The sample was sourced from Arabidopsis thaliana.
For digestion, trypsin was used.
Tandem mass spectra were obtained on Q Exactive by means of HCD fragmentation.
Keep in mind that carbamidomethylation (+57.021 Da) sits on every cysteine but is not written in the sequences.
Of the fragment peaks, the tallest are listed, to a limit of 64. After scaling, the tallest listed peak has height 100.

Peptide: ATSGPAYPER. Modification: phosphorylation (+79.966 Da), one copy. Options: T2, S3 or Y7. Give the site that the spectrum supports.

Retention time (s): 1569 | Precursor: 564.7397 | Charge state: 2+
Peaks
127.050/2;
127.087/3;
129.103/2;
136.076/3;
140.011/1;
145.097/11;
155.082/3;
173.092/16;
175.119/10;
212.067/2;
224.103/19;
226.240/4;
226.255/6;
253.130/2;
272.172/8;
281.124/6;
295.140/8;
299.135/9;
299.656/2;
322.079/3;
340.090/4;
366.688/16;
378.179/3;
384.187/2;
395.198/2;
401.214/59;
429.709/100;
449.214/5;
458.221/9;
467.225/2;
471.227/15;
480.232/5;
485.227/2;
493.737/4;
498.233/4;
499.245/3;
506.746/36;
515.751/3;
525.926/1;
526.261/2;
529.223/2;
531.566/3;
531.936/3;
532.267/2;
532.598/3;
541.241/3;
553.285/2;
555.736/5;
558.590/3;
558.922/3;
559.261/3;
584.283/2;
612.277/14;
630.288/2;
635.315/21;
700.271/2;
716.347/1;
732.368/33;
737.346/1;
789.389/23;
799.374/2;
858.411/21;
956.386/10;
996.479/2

On the basis of b2 at 173.092 and y8 at 956.386, the site that fits is S3, not T2. Judged by y5 at 635.315, y6 at 732.368 and y7 at 789.389, the fit is to S3 and not to Y7. Assigned site S3: ATS(ph)GPAYPER.

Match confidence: confident, 99%
Marked peaks: immonium Y = 136.076 | a2 = 145.097 | b2-H2O = 155.082 | b2 = 173.092 | y1 = 175.119 | b4-H3PO4 = 299.135 | b3-H2O = 322.079 | b3 = 340.090 | y6++ = 366.688 | y3-NH3 = 384.187 | y7++ = 395.198 | y3 = 401.214 | y8-H3PO4++ = 429.709 | b6-H3PO4 = 467.225 | y9-H3PO4++ = 480.232 | precursor-H3PO4++ = 515.751 | y9++ = 529.223 | precursor-H2O++ = 555.736 | b7-H3PO4 = 630.288 | y5 = 635.315 | y6 = 732.368 | y7 = 789.389 | y8-H3PO4 = 858.411 | y8 = 956.386